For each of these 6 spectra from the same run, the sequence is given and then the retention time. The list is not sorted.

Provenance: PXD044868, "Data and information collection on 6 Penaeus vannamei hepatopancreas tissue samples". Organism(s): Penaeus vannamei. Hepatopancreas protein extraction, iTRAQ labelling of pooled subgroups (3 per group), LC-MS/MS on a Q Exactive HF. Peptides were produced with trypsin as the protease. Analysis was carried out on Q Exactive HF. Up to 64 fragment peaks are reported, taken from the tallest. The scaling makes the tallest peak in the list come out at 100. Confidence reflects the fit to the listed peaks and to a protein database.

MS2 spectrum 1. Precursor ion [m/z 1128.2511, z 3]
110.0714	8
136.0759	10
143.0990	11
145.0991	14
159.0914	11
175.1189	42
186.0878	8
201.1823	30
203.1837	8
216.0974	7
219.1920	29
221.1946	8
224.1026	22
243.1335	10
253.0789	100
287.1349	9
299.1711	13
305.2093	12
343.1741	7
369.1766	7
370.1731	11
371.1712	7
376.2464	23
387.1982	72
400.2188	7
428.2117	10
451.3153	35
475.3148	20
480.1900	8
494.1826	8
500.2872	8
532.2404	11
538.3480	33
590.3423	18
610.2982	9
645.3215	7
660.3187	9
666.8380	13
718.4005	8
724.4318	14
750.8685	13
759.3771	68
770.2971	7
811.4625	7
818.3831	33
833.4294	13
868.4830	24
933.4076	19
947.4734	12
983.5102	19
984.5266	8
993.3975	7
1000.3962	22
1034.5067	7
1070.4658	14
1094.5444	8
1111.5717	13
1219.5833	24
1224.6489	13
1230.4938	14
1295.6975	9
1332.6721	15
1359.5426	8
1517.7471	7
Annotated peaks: {"159.09": "immonium W", "287.13": "internal-SQA", "299.17": "internal-GQI", "376.25": "b(1)", "400.22": "internal-LSQA", "428.21": "internal-NALE", "451.32": "y(1)", "475.31": "b(2)", "538.35": "y(2)", "590.34": "b(3)", "718.40": "b(4)", "724.43": "y(3)", "811.46": "y(4)", "833.43": "b(5)", "868.48": "y(5)", "947.47": "b(6)", "983.51": "y(6)", "1034.51": "b(7)", "1094.54": "y(7)-NH3", "1111.57": "y(7)", "1219.58": "b(9)", "1224.65": "y(8)", "1295.70": "y(9)", "1332.67": "b(10)", "1517.75": "b(12)"}
Putative IDs:
1. (+304.21)-AVDQDNSGQINALELSQALQN(+0.98)GSWSK(+304.21) (high)
RT: 53.1 min

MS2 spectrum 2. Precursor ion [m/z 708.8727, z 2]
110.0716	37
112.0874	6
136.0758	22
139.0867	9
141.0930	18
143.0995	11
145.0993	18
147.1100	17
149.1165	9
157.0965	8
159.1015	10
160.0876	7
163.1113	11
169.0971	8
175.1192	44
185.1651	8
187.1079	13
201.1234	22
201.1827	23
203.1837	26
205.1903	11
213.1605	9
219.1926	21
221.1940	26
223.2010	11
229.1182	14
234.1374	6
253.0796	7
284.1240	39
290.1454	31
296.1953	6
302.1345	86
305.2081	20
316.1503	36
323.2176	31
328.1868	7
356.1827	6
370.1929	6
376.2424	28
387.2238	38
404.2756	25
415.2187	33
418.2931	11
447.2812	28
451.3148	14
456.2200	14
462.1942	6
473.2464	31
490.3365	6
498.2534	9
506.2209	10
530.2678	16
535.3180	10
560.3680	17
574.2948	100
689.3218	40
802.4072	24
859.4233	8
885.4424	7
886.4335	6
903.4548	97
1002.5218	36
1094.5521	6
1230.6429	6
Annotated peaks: {"112.09": "immonium R-NH3", "169.10": "b(2)-H2O", "175.12": "y(1)", "185.17": "internal-LV-CO", "187.11": "b(2)", "201.12": "internal-VT", "213.16": "internal-LV", "229.12": "internal-DL", "284.12": "b(3)-H2O", "302.13": "b(3)", "316.15": "internal-SDL", "328.19": "internal-DLV", "387.22": "a(4)", "415.22": "b(4)", "456.22": "y(4)-NH3", "473.25": "y(4)", "574.29": "y(5)", "689.32": "y(6)", "802.41": "y(7)", "885.44": "y(8)-H2O", "886.43": "y(8)-NH3", "903.45": "y(8)", "1002.52": "y(9)", "1230.64": "y(11)"}
Putative IDs:
1. VSDLVTLDTPSNR (high)
RT: 34.6 min

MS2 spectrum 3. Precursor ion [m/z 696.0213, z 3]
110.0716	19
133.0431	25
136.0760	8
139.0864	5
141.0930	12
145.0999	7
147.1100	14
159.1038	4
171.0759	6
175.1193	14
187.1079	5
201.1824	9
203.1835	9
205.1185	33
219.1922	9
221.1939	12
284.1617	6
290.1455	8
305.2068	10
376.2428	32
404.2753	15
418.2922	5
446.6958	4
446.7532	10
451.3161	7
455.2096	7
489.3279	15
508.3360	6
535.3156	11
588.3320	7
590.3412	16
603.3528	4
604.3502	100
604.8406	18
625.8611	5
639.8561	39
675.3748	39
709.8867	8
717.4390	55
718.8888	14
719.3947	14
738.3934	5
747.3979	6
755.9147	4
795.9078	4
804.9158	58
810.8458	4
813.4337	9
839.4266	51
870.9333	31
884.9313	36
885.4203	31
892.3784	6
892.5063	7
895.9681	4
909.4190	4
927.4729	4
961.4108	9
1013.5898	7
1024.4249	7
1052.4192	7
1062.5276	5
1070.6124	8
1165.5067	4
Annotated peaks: {"110.07": "immonium H", "133.04": "immonium C(cam)", "187.11": "y(2)-H2O", "205.12": "y(2)", "376.24": "b(1)", "489.33": "b(2)", "604.35": "b(3)", "639.86": "b(10) 2+", "675.37": "b(11) 2+", "709.89": "b(12)-H2O 2+", "717.44": "b(4)", "718.89": "b(12) 2+", "719.39": "b(12) 2+ 13C", "738.39": "b(13)-H2O 2+", "747.40": "b(13) 2+", "795.91": "b(14)-H2O 2+", "804.92": "b(14) 2+", "884.93": "b(15) 2+", "1013.59": "b(7)", "1070.61": "b(8)"}
Putative IDs:
1. (+304.21)-AIDIPAQGHAASGDC(+57.02)IVS (high)
RT: 37.0 min

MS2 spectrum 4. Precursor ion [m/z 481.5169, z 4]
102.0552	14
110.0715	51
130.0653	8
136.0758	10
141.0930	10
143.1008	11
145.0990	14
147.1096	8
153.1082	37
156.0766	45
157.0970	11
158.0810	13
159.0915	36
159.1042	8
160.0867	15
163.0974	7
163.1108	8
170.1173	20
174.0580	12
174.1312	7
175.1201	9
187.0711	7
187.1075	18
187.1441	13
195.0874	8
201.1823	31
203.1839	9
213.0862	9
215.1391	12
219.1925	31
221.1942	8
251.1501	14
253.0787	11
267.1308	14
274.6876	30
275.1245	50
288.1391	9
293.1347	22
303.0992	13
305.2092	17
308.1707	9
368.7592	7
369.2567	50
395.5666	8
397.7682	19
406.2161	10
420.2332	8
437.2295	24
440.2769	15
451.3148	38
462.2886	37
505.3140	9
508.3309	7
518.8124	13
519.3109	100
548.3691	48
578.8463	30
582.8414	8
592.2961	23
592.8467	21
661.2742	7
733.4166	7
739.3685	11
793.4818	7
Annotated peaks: {"102.06": "immonium E", "110.07": "immonium H", "136.08": "y(3) 3+", "156.08": "y(1)", "159.09": "immonium W", "275.12": "y(2)-H2O", "293.13": "y(2)", "305.21": "whole tag", "369.26": "b(1) 2+", "397.77": "b(2) 2+", "406.22": "y(3)", "437.23": "internal-WIH", "462.29": "b(3) 2+", "519.31": "b(4) 2+", "592.30": "y(4)", "592.85": "b(5) 2+", "739.37": "y(5)"}
Putative IDs:
1. (+304.21)-K(+304.21)GENFFWIHH (high)
RT: 38.8 min

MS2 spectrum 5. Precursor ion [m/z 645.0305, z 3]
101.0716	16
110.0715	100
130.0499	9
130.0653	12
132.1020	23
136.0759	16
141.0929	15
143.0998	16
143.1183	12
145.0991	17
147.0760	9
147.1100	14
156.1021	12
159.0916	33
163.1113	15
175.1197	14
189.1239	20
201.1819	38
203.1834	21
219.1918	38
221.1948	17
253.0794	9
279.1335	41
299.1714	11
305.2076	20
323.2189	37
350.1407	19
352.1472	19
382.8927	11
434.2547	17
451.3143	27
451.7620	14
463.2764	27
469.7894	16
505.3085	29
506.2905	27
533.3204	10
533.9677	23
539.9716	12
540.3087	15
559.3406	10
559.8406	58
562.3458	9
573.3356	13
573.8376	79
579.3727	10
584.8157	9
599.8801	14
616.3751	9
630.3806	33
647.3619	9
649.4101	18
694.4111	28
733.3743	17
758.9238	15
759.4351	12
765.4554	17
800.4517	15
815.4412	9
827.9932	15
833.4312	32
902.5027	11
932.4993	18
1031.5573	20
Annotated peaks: {"101.07": "immonium Q", "110.07": "immonium H", "159.09": "immonium W", "434.25": "b(1)", "451.31": "y(1)", "451.76": "y(4) 2+", "533.32": "b(2)", "562.35": "y(2)-NH3", "579.37": "y(2)", "584.82": "b(8) 2+", "647.36": "b(3)", "733.37": "b(10)-NH3 2+", "765.46": "y(3)", "833.43": "b(5)", "902.50": "y(4)", "932.50": "b(6)", "1031.56": "b(7)"}
Putative IDs:
1. (+304.21)-EVNADVVHWQK(+304.21) (high)
RT: 34.6 min

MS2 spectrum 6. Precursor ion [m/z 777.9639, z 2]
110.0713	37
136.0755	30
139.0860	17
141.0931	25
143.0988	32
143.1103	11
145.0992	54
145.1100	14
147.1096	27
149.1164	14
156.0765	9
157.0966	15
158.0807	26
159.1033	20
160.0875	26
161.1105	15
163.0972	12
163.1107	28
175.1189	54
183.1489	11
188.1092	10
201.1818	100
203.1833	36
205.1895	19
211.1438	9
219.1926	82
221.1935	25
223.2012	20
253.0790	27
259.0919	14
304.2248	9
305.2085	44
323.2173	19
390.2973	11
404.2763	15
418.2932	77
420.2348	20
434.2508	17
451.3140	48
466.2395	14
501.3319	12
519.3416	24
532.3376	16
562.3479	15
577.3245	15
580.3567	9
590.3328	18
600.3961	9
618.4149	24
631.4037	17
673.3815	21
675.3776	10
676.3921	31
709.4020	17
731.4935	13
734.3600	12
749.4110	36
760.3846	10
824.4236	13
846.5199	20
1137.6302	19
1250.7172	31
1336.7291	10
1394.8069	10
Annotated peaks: {"305.21": "whole tag", "390.30": "a(1)", "418.29": "b(1)", "451.31": "y(1)", "501.33": "b(2)-H2O", "519.34": "b(2)", "562.35": "y(2)-H2O", "580.36": "y(2)", "600.40": "b(3)-H2O", "618.41": "b(3)", "709.40": "y(3)", "731.49": "b(4)", "824.42": "y(4)", "846.52": "b(5)", "1137.63": "y(7)"}
Putative IDs:
1. (+304.21)-LTVIDEEK(+304.21) (high)
RT: 38.6 min